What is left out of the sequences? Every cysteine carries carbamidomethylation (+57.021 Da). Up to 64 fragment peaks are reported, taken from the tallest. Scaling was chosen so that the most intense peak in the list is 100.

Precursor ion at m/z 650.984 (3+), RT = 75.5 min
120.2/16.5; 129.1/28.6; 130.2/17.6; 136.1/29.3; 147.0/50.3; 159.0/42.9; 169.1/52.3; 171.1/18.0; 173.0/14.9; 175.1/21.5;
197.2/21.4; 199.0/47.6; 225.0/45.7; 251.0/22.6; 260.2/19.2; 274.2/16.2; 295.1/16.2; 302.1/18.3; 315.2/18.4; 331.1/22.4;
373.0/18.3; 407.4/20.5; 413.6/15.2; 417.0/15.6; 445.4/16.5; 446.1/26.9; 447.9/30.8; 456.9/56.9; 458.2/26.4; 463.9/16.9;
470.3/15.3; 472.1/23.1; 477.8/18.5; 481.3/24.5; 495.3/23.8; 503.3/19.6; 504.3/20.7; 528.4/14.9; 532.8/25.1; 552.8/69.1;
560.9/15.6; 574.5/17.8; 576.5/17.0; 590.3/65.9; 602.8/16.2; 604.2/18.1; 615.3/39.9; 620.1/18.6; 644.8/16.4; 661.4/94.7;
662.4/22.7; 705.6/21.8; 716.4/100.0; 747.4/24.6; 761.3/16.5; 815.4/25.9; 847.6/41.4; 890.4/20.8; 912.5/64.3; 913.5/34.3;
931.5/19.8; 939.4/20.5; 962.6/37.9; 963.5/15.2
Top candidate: DNKKGSMEVDWASGWIK (0.99)
Modifications: none
Formula: C86H131N23O27S
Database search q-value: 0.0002
Neutral mass: 1949.930 Da
Order not fixed by the main ion series: D1-M7, G14-W15
What each peak is:
  129.1 y1-H2O+
  147.0 y1+
  159.0 immonium W
  260.2 y2+
  446.1 b8++ or y3+
  495.3 b9++
  503.3 y4+
  552.8 b10++
  590.3 y5+
  661.4 y6+
  662.4 y6+ 13C
  761.3 b7+
  847.6 y7+
  890.4 b8+
  962.6 y8+
  963.5 y8+ 13C

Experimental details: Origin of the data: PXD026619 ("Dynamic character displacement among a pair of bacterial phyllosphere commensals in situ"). Organisms in this study: Rhizobium sp. Leaf68 and Sphingomonas sp. Leaf257. Cell pellets lysed in urea with sonication, reduced, alkylated, trypsin digested, C18 desalted; analysed by nanoUPLC on Orbitrap Fusion Tribrid, 3% ACN/0.1% FA resolubilization. The protease here was trypsin. Spectra were recorded on Orbitrap Fusion using HCD fragmentation. Fragment masses are of low resolution, good to about 0.5 m/z.